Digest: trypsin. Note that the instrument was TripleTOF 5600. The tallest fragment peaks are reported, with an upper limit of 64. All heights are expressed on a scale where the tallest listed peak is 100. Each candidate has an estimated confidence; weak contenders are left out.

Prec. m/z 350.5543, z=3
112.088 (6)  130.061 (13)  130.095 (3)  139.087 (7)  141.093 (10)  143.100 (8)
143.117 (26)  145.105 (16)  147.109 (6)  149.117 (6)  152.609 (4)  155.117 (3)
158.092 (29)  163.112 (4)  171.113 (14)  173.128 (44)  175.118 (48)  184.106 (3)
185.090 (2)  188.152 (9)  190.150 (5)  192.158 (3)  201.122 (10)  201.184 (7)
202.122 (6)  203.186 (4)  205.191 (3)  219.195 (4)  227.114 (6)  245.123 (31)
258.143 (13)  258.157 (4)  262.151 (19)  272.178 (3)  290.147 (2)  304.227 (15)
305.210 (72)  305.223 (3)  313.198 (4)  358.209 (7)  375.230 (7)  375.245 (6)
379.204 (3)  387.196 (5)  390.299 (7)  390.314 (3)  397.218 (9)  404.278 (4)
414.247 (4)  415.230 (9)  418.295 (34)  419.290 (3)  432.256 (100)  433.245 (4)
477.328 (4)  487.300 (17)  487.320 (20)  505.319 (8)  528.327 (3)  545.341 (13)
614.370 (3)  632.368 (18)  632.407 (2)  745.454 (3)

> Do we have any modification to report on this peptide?
Yes, list an iTRAQ 8-plex tag on the N-terminus.

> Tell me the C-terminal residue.
R, arginine.

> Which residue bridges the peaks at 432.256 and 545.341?
The difference is 113.085, which corresponds to leucine or isoleucine (L/I), residue mass 113.084.

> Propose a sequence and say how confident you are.
(+304.21)-LSLGLSR [90%]

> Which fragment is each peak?
m/z 112.088: Imm-R-NH3
m/z 143.117: int LG-CO
m/z 158.092: y1-NH3
m/z 171.113: int LG
m/z 173.128: int SL-CO
m/z 175.118: y1
m/z 201.122: int SL
m/z 245.123: y2-NH3
m/z 258.143: int SLG
m/z 262.151: y2
m/z 305.210: whole tag
m/z 358.209: y3-NH3
m/z 375.230: y3
m/z 390.299: a1
m/z 414.247: y4-H2O
m/z 415.230: y4-NH3
m/z 418.295: b1
m/z 432.256: y4
m/z 477.328: a2
m/z 487.320: b2-H2O
m/z 545.341: y5
m/z 614.370: y6-H2O
m/z 632.368: y6

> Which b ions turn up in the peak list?
b1.

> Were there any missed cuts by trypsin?
Missed cleavages: none.